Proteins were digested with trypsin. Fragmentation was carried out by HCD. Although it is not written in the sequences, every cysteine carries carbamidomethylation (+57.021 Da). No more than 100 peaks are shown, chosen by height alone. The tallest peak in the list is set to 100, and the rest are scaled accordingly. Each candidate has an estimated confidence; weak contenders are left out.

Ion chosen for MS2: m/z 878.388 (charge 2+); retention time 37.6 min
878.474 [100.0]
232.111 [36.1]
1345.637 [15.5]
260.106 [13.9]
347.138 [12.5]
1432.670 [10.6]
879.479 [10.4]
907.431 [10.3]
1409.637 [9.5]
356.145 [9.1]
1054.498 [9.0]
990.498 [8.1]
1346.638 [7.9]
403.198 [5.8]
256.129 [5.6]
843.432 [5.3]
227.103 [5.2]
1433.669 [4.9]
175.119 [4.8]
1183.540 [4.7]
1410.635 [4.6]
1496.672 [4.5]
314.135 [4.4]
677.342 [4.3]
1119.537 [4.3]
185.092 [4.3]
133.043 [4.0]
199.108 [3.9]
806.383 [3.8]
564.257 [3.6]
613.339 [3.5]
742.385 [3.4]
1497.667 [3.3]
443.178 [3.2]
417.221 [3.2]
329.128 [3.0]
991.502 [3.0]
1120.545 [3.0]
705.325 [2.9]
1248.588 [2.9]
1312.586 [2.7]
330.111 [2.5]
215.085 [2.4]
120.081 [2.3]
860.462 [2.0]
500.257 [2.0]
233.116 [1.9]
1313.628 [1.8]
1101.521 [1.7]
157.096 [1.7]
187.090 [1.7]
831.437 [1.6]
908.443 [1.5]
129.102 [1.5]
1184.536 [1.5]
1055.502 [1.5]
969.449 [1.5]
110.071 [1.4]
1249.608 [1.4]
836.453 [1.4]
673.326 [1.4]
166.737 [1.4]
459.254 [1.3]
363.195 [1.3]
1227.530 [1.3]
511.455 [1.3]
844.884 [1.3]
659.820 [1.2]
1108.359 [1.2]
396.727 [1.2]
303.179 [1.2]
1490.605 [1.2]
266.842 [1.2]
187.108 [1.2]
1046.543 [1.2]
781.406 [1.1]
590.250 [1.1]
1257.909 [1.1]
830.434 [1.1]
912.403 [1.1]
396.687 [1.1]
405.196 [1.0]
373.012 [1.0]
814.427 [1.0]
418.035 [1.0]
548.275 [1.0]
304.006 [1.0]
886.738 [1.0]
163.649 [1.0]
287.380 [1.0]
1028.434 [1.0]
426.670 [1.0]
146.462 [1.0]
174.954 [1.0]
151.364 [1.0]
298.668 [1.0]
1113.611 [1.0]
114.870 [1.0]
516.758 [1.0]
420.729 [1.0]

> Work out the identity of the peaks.
175.119 is y1 | 303.179 is y2 | 417.221 is y3 | 564.257 is y4 | 677.342 is y5 | 806.383 is y6 | 907.431 is y7 | 1054.498 is y8 | 1183.540 is y9 | 1312.586 is y10 | 1409.637 is y11 | 705.325 is y11^2 | 1496.672 is y12 | 260.106 is b2 | 347.138 is b3 | 500.257 is y4-CH4SO | 613.339 is y5-CH4SO | 742.385 is y6-CH4SO | 843.432 is y7-CH4SO | 990.498 is y8-CH4SO | 1119.537 is y9-CH4SO | 1248.588 is y10-CH4SO | 1345.637 is y11-CH4SO | 673.326 is y11-CH4SO^2 | 1432.670 is y12-CH4SO | 329.128 is b3-H2O | 133.043 is a1 | 232.111 is a2 | 157.096 is int SP-CO | 185.092 is int SP | 187.108 is int VS | 199.108 is int PE-CO | 227.103 is int PE | 314.135 is int SPE | 356.145 is int PEE | 443.178 is int SPEE | 120.081 is Imm-F | 233.116 is a2 iso1 | 991.502 is y8-CH4SO iso1 | 1055.502 is y8 iso1 | 1120.545 is y9-CH4SO iso1 | 1184.536 is y9 iso1 | 1346.638 is y11-CH4SO iso1 | 1410.635 is y11 iso1 | 1433.669 is y12-CH4SO iso1 | 1497.667 is y12 iso1

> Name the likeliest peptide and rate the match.
CVSPEEFTEIM[+15.9949]NQR, near certain, 99%

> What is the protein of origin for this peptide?
Hydroxymethylglutaryl-CoA synthase, mitochondrial (HMGCS2, P54868), residues 454 to 467.

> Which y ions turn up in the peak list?
y1, y2, y3, y4, y5, y6, y7, y8, y9, y10, y11 and y12.

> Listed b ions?
b2 and b3.

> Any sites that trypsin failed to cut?
No missed cleavages.